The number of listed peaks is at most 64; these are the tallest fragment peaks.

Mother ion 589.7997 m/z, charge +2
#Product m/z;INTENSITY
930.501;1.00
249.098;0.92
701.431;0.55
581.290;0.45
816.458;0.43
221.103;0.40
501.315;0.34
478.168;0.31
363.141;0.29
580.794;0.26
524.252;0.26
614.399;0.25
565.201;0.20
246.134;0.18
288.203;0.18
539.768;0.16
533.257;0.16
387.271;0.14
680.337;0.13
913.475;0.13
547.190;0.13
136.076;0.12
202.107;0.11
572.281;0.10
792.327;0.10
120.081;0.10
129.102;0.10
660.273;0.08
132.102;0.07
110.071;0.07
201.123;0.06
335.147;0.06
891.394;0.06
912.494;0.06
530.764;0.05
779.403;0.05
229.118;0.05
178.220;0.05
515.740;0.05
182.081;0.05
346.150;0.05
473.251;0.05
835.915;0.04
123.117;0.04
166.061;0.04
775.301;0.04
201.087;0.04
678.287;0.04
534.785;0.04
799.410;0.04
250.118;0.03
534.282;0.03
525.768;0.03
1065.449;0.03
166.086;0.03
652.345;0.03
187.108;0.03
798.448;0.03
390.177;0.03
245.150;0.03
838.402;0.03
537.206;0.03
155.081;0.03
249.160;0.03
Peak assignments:
930.50,y8
249.10,b2
701.43,y6
581.29,prec-NH3^2
816.46,y7
221.10,a2
501.32,y4
478.17,b4
363.14,b3
580.79,prec-H2O^2
524.25,b9^2
614.40,y5
565.20,b5
288.20,y2
387.27,y3
913.48,y8-NH3
547.19,b5-H2O
792.33,b7
660.27,b6-H2O
132.10,y1
110.07,Imm-H
201.12,int. SL
335.15,a3
891.39,b8
912.49,y8-H2O
515.74,b9-NH3^2
775.30,b7-NH3
678.29,b6
534.79,y9^2 isotope
534.28,y9^2
525.77,y9-NH3^2
798.45,y7-H2O
537.21,a5
Best match: [-17.0265]-QHNDSLNVRL
Estimated probability: 99%
Alternative assignments: nothing close
Modifications: cyclisation to pyroglutamate on the N-terminus; Molecular formula: C49H79N17O17; Monoisotopic mass: 1177.5840 Da; Mass error: +0.7 ppm; Matched intensity: 78%; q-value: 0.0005; From protein: Phosphatidylinositol 3-kinase regulatory subunit gamma (PIK3R3, Q92569); Position in protein: 439-448

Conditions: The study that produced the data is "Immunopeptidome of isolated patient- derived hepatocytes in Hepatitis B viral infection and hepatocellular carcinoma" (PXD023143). The analysed material came from Homo sapiens. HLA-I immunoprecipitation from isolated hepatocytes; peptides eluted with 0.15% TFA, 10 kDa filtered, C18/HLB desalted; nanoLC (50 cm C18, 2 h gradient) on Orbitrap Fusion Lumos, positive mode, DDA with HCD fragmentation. Digestion enzyme: none used. MS instrument: Orbitrap Fusion Lumos | fragmentation: HCD.